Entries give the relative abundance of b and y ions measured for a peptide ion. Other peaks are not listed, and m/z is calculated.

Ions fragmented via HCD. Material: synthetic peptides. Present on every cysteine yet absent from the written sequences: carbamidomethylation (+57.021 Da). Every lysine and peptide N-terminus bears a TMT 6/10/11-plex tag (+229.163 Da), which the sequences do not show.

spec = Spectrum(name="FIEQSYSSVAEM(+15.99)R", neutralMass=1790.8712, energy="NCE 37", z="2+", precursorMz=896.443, Mz=[175.119, 322.154, 377.239, 490.323, 522.234, 619.365, 708.334, 747.424, 795.367, 834.456, 997.519, 1084.551, 1171.583, 1270.652, 1302.563, 1341.689, 1470.731], ab=[0.510, 0.090, 1.000, 0.440, 0.010, 0.560, 0.010, 0.410, 0.020, 0.440, 0.170, 0.190, 0.240, 0.110, 0.020, 0.140, 0.100], ion=["y1+", "y2+", "b1+", "b2+", "y4+", "b3+", "y6+", "b4+", "y7+", "b5+", "b6+", "b7+", "b8+", "b9+", "y11+", "b10+", "b11+"])

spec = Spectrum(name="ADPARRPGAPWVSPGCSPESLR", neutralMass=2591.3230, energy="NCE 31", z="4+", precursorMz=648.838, Mz=[175.119, 301.169, 375.235, 416.234, 424.700, 468.928, 501.737, 501.951, 530.962, 545.253, 563.312, 582.320, 601.330, 635.663, 664.674, 688.362, 702.889, 726.373, 740.039, 752.423, 795.939, 848.393, 872.976, 905.415, 1002.467, 1089.499, 1188.568], ab=[0.040, 0.020, 0.030, 0.600, 0.010, 0.040, 0.230, 0.110, 0.200, 0.080, 0.020, 0.040, 0.100, 0.040, 0.040, 0.070, 0.050, 1.000, 0.030, 0.090, 0.140, 0.040, 0.010, 0.090, 0.220, 0.090, 0.010], ion=["y1+", "y5++", "y3+", "b2+", "y7++", "b11+++", "y9++", "b12+++", "b13+++", "y10++", "b14+++", "b15+++", "y5+", "b16+++", "b17+++", "y6+", "b11++", "y20+++", "b19+++", "b12++", "b13++", "y7+", "b15++", "y8+", "y9+", "y10+", "y11+"])

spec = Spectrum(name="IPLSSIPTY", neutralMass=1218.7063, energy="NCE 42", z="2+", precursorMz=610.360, Mz=[182.081, 283.129, 343.254, 380.182, 440.307, 553.391, 640.423, 727.455, 840.539], ab=[0.150, 0.300, 1.000, 0.160, 0.050, 0.120, 0.290, 0.500, 0.050], ion=["y1+", "y2+", "b1+", "y3+", "b2+", "b3+", "b4+", "b5+", "b6+"])

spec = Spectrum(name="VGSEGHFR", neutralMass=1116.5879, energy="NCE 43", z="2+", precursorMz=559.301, Mz=[175.119, 322.187, 329.239, 386.260, 398.711, 459.246, 473.292, 516.268, 602.335, 645.310, 659.356, 732.342, 789.364, 796.415], ab=[0.770, 0.170, 0.250, 0.090, 0.220, 0.080, 0.160, 0.380, 0.380, 0.060, 1.000, 0.080, 0.360, 0.210], ion=["y1+", "y2+", "b1+", "b2+", "b6++", "y3+", "b3+", "y4+", "b4+", "y5+", "b5+", "y6+", "y7+", "b6+"])

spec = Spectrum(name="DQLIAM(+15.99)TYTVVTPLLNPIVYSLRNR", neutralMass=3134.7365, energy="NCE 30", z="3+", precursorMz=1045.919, Mz=[345.197, 473.256, 559.327, 586.340, 699.424, 770.461, 777.959, 828.483, 927.552, 1059.607, 1110.131, 1117.648, 1219.167, 1231.691, 1275.709, 1396.281, 1554.911], ab=[0.667, 0.333, 0.667, 0.667, 1.000, 0.667, 1.000, 0.333, 0.333, 0.667, 0.333, 0.667, 0.667, 0.333, 0.667, 0.333, 0.333], ion=["b1+", "b2+", "y9++", "b3+", "b4+", "b5+", "y13++", "y14++", "y16++", "y18++", "y19++", "y9+", "y21++", "y10+", "y22++", "y24++", "y13+"])

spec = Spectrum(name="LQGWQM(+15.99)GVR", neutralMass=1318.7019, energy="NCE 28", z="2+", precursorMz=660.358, Mz=[175.119, 274.187, 331.209, 343.254, 471.313, 478.244, 528.334, 714.414, 792.382, 842.472, 849.404, 977.462, 989.508, 1046.529, 1145.598], ab=[0.700, 0.040, 0.160, 1.000, 0.380, 0.040, 0.140, 0.150, 0.030, 0.190, 0.120, 0.190, 0.050, 0.050, 0.080], ion=["y1+", "y2+", "y3+", "b1+", "b2+", "y4+", "b3+", "b4+", "y6+", "b5+", "y7+", "y8+", "b6+", "b7+", "b8+"])

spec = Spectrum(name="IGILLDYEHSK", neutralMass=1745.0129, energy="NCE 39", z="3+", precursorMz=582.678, Mz=[300.687, 343.254, 365.208, 376.276, 400.276, 446.740, 463.308, 504.253, 513.360, 560.795, 600.367, 617.337, 626.444, 642.363, 685.880, 702.390, 729.409, 739.528, 854.555, 892.473, 1007.500, 1017.618, 1120.584, 1146.661, 1233.668], ab=[0.430, 0.120, 0.050, 0.290, 0.140, 0.080, 1.000, 0.030, 0.490, 0.020, 0.440, 0.020, 0.560, 0.040, 0.020, 0.020, 0.130, 0.120, 0.720, 0.050, 0.050, 0.100, 0.030, 0.140, 0.010], ion=["y3++", "b1+", "y4++", "y1+", "b2+", "y5++", "y2+", "y6++", "b3+", "y7++", "y3+", "y8++", "b4+", "b9++", "b10++", "y10++", "y4+", "b5+", "b6+", "y5+", "y6+", "b7+", "y7+", "b8+", "y8+"])